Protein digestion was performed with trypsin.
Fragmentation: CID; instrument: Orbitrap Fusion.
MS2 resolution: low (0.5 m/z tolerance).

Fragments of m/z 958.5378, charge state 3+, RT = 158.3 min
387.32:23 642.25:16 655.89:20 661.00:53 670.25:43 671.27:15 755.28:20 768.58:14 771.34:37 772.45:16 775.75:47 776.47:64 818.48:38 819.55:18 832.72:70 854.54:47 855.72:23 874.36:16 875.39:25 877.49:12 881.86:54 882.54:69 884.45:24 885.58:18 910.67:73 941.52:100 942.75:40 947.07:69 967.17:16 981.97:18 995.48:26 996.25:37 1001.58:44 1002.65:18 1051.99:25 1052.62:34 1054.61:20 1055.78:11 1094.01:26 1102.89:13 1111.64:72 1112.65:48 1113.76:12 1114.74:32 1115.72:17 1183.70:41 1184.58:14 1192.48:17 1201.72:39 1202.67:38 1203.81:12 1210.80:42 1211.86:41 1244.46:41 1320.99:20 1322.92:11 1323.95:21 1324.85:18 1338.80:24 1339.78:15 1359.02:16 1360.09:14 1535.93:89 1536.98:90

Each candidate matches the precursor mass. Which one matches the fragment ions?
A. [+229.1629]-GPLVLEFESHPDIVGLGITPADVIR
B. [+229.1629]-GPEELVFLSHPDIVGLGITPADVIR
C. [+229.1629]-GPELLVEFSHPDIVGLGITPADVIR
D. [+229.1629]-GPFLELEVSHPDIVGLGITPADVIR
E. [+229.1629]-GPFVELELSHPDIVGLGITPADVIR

The answer is B. Counting the matched b and y ions gives 23 for A, 27 for B, 23 for C, 24 for D and 24 for E.

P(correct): 99%
Ions assigned: {"y(3)": 387.32, "b(4)": 642.25, "y(6) or b(10)++": 670.25, "y(15)++": 768.58, "y(7)": 771.34, "y(7) iso1": 772.45, "b(12)++": 775.75, "b(13)++": 832.72, "b(6)": 854.54, "b(6) iso1": 855.72, "b(14)++": 881.86, "y(8)": 884.45, "y(8) iso1": 885.58, "b(15)++": 910.67, "y(9)": 941.52, "b(16)++": 967.17, "b(17)++": 995.48, "b(7)": 1001.58, "b(7) iso1": 1002.65, "y(10)": 1054.61, "y(10) iso1": 1055.78, "b(19)++": 1102.89, "y(11)": 1111.64, "y(11) iso1": 1112.65, "b(8)": 1114.74, "b(8) iso1": 1115.72, "b(9)-H2O": 1183.70, "b(9)-H2O iso1": 1184.58, "b(9)": 1201.72, "y(12)": 1210.80, "b(22)++": 1244.46, "y(13)": 1323.95, "y(13) iso1": 1324.85, "b(10)": 1338.80, "b(10) iso1": 1339.78, "y(15)": 1535.93, "y(15) iso1": 1536.98}